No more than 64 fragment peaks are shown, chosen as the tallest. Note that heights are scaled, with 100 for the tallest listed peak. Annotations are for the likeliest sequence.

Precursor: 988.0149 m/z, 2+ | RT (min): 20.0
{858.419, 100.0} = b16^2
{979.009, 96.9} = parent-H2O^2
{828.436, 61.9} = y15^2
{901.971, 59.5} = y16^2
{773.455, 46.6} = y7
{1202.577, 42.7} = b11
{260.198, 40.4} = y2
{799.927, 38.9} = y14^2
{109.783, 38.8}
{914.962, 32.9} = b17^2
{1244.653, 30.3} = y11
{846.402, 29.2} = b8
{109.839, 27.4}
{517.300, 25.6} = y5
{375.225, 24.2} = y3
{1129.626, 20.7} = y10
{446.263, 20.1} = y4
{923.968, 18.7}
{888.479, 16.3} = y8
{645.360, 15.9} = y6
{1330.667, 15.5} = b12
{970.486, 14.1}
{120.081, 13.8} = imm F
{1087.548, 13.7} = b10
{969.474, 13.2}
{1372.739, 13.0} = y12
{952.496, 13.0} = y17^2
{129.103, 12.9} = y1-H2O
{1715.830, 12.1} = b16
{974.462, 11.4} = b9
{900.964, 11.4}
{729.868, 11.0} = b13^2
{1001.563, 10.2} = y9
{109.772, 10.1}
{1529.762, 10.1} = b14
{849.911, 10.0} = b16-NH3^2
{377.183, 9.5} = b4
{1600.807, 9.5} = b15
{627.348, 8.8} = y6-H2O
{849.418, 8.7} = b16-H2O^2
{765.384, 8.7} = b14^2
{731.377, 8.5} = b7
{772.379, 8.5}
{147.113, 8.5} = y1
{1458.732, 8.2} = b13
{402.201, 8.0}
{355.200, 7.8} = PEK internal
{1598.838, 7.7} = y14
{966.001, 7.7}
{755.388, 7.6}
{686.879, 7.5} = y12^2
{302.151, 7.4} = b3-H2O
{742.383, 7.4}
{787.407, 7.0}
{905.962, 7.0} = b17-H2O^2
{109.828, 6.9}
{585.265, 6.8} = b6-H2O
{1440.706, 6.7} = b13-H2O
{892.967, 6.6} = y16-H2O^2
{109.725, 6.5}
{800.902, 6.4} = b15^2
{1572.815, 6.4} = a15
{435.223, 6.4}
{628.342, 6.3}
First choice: ATFGPEKDQLDKQAADLK
Assignment confidence: secure, 99%
Other candidates: nothing close
Modified residues: none
Theoretical neutral mass: 1974.0058 Da
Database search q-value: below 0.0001
Protein match: Outer membrane protein OmpH, putative (DVU_2370, Q729I1)
Precursor neutral mass: 1974.015 Da

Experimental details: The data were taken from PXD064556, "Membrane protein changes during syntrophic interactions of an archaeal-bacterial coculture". The study covers Nitratidesulfovibrio vulgaris str. Hildenborough and Methanococcus maripaludis S2. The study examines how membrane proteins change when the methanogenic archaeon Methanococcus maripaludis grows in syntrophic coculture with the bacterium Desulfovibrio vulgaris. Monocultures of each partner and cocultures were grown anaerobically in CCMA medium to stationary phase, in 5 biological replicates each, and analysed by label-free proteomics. The protease used was trypsin. Spectra from Orbitrap Exploris 480, fragmentation method HCD.